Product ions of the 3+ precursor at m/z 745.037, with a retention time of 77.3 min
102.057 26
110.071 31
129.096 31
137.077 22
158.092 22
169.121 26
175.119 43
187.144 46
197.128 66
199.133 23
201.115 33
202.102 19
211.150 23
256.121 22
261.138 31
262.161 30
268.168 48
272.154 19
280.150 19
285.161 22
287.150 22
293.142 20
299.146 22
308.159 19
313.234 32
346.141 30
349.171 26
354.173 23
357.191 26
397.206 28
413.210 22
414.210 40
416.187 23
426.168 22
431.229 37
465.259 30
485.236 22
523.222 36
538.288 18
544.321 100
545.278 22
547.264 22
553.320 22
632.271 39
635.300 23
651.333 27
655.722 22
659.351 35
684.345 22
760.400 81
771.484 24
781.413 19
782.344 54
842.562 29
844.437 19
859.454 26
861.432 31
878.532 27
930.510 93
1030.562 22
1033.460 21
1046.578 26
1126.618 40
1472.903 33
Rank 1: APYFDGMPVEPVAVTDIQGAR
Assignment confidence: highly likely
Molecular formula: C100H153N25O31S | Calculated monoisotopic mass: 2232.0885 Da | Source protein: Aconitate hydratase A (acn, Q8NQ98) | Location: 684-704 | Organism: Corynebacterium glutamicum | Observed mass: 2232.089 Da
Fragment annotation: 175.12: y1 | 431.23: y4 | 544.32: y5 | 659.35: y6 | 760.40: y7 | 859.45: y8 | 930.51: y9 | 1126.62: y11 | 158.09: y1-17 | 414.21: y4-17 | 268.17: int. PVA | 397.21: int. EPVA | 426.17: int. YFD | 523.22: int. PYFD

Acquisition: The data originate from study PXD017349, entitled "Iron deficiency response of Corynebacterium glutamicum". Sample organism: Corynebacterium glutamicum ATCC 13032. Enzyme: trypsin. Instrument: TripleTOF 6600.